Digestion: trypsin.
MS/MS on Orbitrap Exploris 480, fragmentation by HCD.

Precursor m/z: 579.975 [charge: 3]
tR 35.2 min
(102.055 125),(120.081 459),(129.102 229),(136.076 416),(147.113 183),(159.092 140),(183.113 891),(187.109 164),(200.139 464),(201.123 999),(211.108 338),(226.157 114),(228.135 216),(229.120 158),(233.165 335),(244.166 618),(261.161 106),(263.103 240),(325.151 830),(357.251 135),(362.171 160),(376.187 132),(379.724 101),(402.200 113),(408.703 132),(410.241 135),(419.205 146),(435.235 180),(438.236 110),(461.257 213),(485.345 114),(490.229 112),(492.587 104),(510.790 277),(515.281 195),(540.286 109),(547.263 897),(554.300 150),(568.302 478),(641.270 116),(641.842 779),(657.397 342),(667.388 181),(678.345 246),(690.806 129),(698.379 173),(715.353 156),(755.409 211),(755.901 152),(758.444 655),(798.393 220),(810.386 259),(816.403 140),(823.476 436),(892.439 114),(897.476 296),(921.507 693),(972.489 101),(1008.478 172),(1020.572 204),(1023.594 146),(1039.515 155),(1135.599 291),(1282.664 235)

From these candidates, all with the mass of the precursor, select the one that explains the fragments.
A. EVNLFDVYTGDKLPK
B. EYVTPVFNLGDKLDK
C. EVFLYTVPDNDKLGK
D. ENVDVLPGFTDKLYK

A; EVNLFDVYTGDKLPK. How many b and y ions match? 18 for A, 1 for B, 4 for C and 2 for D.

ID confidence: confident
What each peak is:
  201.123 a2
  325.151 b3-H2O
  641.842 y11++
  921.507 y8
  758.444 y7
  244.166 y2
  568.302 y10++
  200.139 internal-NL-CO
  120.081 immonium F
  136.076 immonium Y
  657.397 y6
  211.108 b2-H2O
  233.165 internal-LF-CO
  1135.599 y10
  510.790 y9++
  263.103 internal-FD
  1282.664 y11
  129.102 y1-H2O
  228.135 internal-NL
  461.257 y8++
  755.409 y13++
  1020.572 y9
  147.113 y1
  698.379 y12++
  362.171 internal-FDV
  229.120 b2
  357.251 y3
  376.187 internal-LFD
  102.055 a1
  226.157 y2-H2O
  485.345 y4
  402.200 internal-TGDK
  490.229 internal-NLFD
  438.236 b4-H2O
  261.161 internal-LF
  379.724 y7++
Further peaks fit a co-eluting peptide: RFDQPATVGVIYMLK/3 at m/z 579.99, with b3 419.205, b4 547.263, y4 554.300, y5 667.388, b6 715.353, b7 816.403, y7 823.476, b9 972.489, y9 1023.594